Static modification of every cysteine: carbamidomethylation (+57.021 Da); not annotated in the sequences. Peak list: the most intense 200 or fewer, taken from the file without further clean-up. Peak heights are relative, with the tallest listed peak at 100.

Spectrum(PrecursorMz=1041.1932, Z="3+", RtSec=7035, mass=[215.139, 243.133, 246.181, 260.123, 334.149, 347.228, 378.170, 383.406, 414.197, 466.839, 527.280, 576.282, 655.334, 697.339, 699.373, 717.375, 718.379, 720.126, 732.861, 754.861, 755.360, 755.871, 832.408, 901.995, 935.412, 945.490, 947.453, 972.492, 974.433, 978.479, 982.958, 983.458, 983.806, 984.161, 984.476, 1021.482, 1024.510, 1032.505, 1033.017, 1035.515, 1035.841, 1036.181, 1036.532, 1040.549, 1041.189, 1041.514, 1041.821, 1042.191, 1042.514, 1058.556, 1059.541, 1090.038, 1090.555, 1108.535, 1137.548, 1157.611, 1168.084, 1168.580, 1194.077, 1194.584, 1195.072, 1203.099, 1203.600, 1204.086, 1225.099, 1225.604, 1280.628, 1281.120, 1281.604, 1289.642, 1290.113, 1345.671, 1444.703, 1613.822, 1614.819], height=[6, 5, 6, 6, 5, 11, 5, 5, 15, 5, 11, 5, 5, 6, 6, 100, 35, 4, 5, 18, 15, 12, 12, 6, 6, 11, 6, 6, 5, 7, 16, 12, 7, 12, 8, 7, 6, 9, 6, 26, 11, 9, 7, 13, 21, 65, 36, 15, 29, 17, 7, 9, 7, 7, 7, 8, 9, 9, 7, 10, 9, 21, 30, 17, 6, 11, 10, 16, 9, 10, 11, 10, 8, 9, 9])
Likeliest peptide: TATGTIQNGVTVIVDGINGDVIIDPSADTVK and a potassium ion in place of a proton (+37.956 Da), position not fixed by the fragments - toss-up, 40%
Matched peaks: int(TI) = 215.139; y2 = 246.181; int(TGT) = 260.123; y3 = 347.228; b5-H2O = 414.197; b6-H2O = 527.280; b7-H2O = 655.334; y7-H2O = 699.373; y7 = 717.375; y7 13C = 718.379; y8 = 832.408; y9 = 945.490; precursor-NH3³⁺ = 1035.515; precursor-NH3³⁺ 13C = 1035.841; precursor-NH3³⁺ 13C2 = 1036.181; precursor³⁺ = 1041.189; y10 = 1058.556; y21²⁺ = 1090.038; y11 = 1157.611; y23²⁺ = 1168.084; y23²⁺ 13C = 1168.580; y24²⁺ = 1225.099; y24²⁺ 13C = 1225.604; y25-NH3²⁺ = 1280.628; y25-NH3²⁺ 13C = 1281.120; y26²⁺ = 1345.671; y16 = 1613.822; y16 13C = 1614.819

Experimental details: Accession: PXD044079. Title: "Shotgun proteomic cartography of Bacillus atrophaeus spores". Taxonomy: Bacillus atrophaeus ATCC 9372. Experimental condition: strain: ATCC 9372; material: spores; extract: SDS-PAGE single band, trypsin digest. The proteins had been digested by trypsin. MS instrument: Q Exactive HF.